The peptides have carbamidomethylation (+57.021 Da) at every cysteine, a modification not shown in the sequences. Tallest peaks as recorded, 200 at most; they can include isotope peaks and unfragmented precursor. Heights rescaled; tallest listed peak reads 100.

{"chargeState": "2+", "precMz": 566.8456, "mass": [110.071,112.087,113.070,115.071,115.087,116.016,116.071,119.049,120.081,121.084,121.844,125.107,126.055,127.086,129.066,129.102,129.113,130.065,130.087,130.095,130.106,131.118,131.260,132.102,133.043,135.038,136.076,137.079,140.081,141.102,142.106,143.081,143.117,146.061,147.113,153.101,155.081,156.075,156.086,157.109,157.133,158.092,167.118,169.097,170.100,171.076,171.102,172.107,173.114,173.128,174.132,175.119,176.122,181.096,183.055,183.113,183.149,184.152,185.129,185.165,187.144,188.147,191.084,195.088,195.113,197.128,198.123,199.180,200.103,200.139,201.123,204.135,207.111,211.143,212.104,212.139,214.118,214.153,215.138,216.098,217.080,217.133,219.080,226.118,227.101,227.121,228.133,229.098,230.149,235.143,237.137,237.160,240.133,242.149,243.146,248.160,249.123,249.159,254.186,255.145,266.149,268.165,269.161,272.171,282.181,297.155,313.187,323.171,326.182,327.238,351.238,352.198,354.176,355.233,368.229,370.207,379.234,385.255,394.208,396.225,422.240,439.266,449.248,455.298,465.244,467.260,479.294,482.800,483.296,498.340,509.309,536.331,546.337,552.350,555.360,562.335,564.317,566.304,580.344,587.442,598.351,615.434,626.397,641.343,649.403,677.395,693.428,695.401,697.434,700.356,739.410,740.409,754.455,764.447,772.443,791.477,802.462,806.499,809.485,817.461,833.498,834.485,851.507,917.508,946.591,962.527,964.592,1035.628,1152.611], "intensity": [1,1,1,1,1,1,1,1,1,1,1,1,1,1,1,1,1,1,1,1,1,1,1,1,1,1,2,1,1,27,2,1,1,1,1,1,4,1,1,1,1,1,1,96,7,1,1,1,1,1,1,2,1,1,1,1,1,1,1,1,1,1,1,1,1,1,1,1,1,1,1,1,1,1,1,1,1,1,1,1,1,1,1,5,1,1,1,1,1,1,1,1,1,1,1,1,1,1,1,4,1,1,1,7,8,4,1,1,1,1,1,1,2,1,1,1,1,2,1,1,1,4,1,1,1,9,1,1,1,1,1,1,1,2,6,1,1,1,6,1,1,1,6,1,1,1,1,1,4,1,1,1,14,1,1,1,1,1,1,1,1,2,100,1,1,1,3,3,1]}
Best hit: PAIPGAAGLIPR (0.99)
Theoretical neutral mass: 1131.6764 Da
Mass error: +0.2 ppm
Share of listed intensity explained: 90%
Cleavages seen: 11 of 11
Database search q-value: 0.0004
Source protein: Coiled-coil domain-containing protein 6 isoform X1 (LOC118282320, A0A2H1V6X2)
Peak annotations: 112.087 = Imm-R-NH3, 115.087 = AA-CO internal, 127.086 = PG-CO internal, 129.066 = GA internal, 129.113 = Imm-R, 141.102 = a2, 142.106 = a2 13C, 143.081 = AA internal, 155.081 = PG internal, 156.086 = PG internal 13C, 157.109 = y1-H2O, 157.133 = AI-CO internal, 158.092 = y1-NH3, 169.097 = b2, 170.100 = b2 13C, 171.102 = b2 13C2, 175.119 = y1, 176.122 = y1 13C, 183.149 = IP-CO internal, 184.152 = IP-CO internal 13C, 185.129 = AI internal, 200.103 = GAA internal, 211.143 = IP internal, 226.118 = PGA internal, 227.121 = PGA internal 13C, 242.149 = AGL internal, 254.186 = a3, 255.145 = y2-NH3, 268.165 = IPG internal, 272.171 = y2, 282.181 = b3, 297.155 = PGAA internal, 313.187 = AAGL internal, 351.238 = a4, 354.176 = PGAAG internal, 355.233 = AGLI internal, 368.229 = y3-NH3, 379.234 = b4, 385.255 = y3, 467.260 = PGAAGL internal, 482.800 = y10²⁺, 498.340 = y4, 555.360 = y5, 626.397 = y6, 697.434 = y7, 754.455 = y8, 834.485 = y9-NH3, 851.507 = y9, 964.592 = y10, 1035.628 = y11

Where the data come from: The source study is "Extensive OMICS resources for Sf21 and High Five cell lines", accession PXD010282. The study covers Spodoptera frugiperda and Trichoplusia ni. Recorded for this sample: strain: Sf21; material: cells; extract: tryptic peptides, high pH reversed-phase prefractionated; method: MaxQuant Andromeda peak list, HCD FTMS. Proteolysis was carried out with trypsin. Fragments with a clear isotope pattern were recalculated as singly charged ions.